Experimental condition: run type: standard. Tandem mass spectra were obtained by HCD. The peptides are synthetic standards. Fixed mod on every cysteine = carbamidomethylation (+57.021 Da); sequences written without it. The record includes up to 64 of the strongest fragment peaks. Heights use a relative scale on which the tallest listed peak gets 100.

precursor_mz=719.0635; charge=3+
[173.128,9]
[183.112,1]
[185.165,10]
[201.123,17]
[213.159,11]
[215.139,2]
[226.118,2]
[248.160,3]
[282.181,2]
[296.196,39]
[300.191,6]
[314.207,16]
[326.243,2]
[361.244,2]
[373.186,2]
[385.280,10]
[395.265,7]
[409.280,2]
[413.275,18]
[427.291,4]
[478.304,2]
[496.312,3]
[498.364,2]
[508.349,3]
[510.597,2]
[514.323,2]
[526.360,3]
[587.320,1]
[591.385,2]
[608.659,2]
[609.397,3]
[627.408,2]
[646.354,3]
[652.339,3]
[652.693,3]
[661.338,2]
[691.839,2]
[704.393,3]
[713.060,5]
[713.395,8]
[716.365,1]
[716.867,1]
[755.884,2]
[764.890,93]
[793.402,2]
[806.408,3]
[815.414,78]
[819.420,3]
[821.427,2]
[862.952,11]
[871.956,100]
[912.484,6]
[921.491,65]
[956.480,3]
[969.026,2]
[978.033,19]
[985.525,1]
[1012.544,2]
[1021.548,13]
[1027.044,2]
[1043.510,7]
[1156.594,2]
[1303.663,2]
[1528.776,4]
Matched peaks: 173.128 a(2); 183.112 b(2)-H2O; 185.165 internal IV-CO; 201.123 b(2); 213.159 internal IV; 215.139 internal LT; 226.118 internal PQ; 248.160 y(2); 282.181 internal SIV-H2O; 296.196 b(3)-H2O; 300.191 internal SIV; 314.207 b(3); 326.243 internal IVL; 361.244 y(3); 373.186 internal PQF; 385.280 a(4); 395.265 b(4)-H2O; 413.275 b(4); 427.291 internal IVLT; 498.364 a(5); 508.349 b(5)-H2O; 526.360 b(5); 609.397 b(6)-H2O; 627.408 b(6); 652.339 y(11)²⁺; 704.393 y(6); 713.060 p-H2O³⁺; 713.395 p-H2O³⁺+i; 716.365 y(12)²⁺; 716.867 y(12)²⁺+i; 755.884 y(13)-H2O²⁺; 764.890 y(13)²⁺; 806.408 y(14)-H2O²⁺; 815.414 y(14)²⁺; 819.420 y(7); 862.952 y(15)-H2O²⁺; 871.956 y(15)²⁺; 912.484 y(16)-H2O²⁺; 921.491 y(16)²⁺; 956.480 y(8); 969.026 y(17)-H2O²⁺; 978.033 y(17)²⁺; 1012.544 y(18)-H2O²⁺; 1021.548 y(18)²⁺; 1043.510 y(9); 1156.594 y(10); 1303.663 y(11); 1528.776 y(13)
Suggested sequence: LSIVLTPQFLSHDQSQLTK [99%]
Mods: none | Mass error: +0.1 ppm | Share of listed intensity explained: 95%